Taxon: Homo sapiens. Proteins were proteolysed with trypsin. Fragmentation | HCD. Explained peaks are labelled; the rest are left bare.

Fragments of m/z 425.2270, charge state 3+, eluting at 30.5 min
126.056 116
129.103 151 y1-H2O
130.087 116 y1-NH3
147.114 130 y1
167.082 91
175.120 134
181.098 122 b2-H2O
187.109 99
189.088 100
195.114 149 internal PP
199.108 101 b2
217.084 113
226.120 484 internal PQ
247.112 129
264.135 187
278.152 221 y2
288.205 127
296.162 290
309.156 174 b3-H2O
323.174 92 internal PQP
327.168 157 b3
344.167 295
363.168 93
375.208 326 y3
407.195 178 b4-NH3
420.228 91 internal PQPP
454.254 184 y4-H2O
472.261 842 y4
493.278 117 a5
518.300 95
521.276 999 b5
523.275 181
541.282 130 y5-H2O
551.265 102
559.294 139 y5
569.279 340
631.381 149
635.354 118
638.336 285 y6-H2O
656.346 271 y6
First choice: TPQPPPPSPPMK
Conf.: 99%
Molecular formula: C58H92N14O16S
Calculated mass: 1272.6536 Da
Mass error: +4.3 ppm
Share of listed intensity explained: 66%
Observed mass: 1272.659 Da